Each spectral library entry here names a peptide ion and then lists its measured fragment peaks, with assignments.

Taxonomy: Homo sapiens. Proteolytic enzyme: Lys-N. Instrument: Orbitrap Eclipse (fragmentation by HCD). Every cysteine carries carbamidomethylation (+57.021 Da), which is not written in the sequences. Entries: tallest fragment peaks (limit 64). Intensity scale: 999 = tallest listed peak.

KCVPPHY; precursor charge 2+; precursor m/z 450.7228
122.250:124, 129.102:937, 137.092:132, 141.103:123
185.324:123, 206.703:144, 229.041:419, 319.141:240 = y2
350.498:128, 388.199:176 = b3, 416.192:137 = y3, 485.250:161 = b4
513.244:999 = y4, 609.838:177, 753.551:140
Assignment confidence: good, 95%

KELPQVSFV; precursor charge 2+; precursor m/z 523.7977
120.081:999 = Imm-F, 129.102:415, 130.064:50, 136.075:213
196.199:47, 197.127:66, 207.112:109, 215.139:56
226.119:110, 229.013:98, 229.043:110, 235.108:75
235.966:117, 240.135:48 = b2-18, 241.670:42, 259.091:48
261.974:48, 265.155:103 = y2, 281.973:234, 298.673:86 = b5^2
302.678:43, 325.185:58 = PQV internal, 349.934:44, 371.229:115 = b3
385.219:45, 445.851:86, 453.036:97, 456.293:54
484.292:99, 566.121:79, 571.814:79, 572.317:105
596.339:141 = b5, 631.353:88, 632.368:63, 676.369:67 = y6
695.405:83 = b6, 764.432:65 = b7-18, 782.441:74 = b7
Assignment confidence: firm, 99%